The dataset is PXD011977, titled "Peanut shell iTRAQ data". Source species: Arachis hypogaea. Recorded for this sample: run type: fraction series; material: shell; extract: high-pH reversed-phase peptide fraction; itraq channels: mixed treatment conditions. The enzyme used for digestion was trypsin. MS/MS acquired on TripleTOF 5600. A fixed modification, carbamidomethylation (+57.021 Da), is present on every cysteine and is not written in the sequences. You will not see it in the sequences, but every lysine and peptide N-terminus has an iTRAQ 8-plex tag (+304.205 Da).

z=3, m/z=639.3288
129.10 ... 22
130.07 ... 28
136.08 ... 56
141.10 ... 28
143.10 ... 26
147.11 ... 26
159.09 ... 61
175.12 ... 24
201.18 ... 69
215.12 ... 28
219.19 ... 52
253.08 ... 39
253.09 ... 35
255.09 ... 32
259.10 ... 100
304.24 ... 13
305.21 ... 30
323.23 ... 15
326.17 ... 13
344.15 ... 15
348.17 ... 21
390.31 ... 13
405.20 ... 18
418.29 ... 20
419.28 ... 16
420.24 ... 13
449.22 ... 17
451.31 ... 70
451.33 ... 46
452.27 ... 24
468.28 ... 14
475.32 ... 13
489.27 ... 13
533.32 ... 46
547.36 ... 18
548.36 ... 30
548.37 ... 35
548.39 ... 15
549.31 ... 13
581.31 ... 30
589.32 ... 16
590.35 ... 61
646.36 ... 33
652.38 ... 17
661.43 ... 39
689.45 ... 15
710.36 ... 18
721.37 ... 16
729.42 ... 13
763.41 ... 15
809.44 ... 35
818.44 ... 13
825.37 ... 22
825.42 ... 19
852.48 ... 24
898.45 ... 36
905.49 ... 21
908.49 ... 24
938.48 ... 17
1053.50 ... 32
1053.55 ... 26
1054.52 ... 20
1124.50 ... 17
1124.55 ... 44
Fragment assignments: 549.31 [y4] | 646.36 [y5 +P] | 809.44 [y6 +Y] | 908.49 [y7 +V] | 420.24 [b1 +N(+0.98)] | 721.37 [b4 +SVD] | 489.27 [b2-H2O] | 589.32 [b3-NH3] | 136.08 [immonium Y] | 159.09 [immonium W] | 305.21 [cleaved tag]
Candidate peptides:
1) N(+0.98)SVDTWVYPNLFR - 55%
2) anything else - 45%